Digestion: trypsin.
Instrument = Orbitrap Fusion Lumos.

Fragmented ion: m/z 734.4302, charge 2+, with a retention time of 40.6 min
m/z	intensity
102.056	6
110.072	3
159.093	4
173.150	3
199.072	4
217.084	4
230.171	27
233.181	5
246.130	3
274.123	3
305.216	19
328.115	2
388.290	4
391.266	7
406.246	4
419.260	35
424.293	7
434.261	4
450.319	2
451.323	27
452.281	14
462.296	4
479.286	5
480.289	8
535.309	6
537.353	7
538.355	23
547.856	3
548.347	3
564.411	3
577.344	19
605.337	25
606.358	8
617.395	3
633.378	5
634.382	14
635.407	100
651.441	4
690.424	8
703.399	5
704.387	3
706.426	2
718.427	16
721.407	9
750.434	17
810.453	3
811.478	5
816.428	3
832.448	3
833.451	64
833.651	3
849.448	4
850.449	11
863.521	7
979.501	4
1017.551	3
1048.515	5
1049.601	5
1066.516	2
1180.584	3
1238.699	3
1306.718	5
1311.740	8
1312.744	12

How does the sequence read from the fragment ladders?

Precursor (2+) at m/z 734.4302: neutral mass 1466.846 Da.

Start at 19.018 (water plus a proton) and follow the y series from the C-terminus:
y1 451.323: +432.305 = K(+304.21)
y2 538.355: +87.032 = S
y3 635.407: +97.052 = P
y4 750.434: +115.027 = D
y5 863.521: +113.087 = L/I
y6 1049.601: +186.080 = W
Subtract the last y ion from the whole peptide (MH+): 418.25 = N with the terminal +304.21

b-ion series, N-terminus onward, starting at 1.007 (a proton):
b1 419.260: +418.253 = N with the terminal +304.21
b2 605.337: +186.077 = W
b3 718.427: +113.090 = L/I
b4 833.451: +115.024 = D
Subtracting water and the last b ion from MH+: 616.39 = a stretch that the mass alone does not identify

[+304.2071]-NWLDPSK[+304.2071], calculated mass 1466.838 Da, is the peptide that was matched. The mass differences alone cannot distinguish L from I.

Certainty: 99%
Interpreted peaks: 451.323 [y(1)], 538.355 [y(2)], 635.407 [y(3)], 750.434 [y(4)], 863.521 [y(5)], 1049.601 [y(6)], 419.260 [b(1)], 605.337 [b(2)], 718.427 [b(3)], 833.451 [b(4)], 617.395 [y(3)-H2O], 816.428 [b(4)-NH3], 391.266 [a(1)], 577.344 [a(2)], 690.424 [a(3)], 159.093 [immonium W], 305.216 [tag ion]
Looks chimeric with: [+304.2071]-ETVSEESNVLC[+57.0215]LSK[+304.2071], charge 3, m/z 735.07; its peaks: 535.309 [b(2)], 651.441 [y(3)], 721.407 [b(4)], 850.449 [b(5)], 979.501 [b(6)]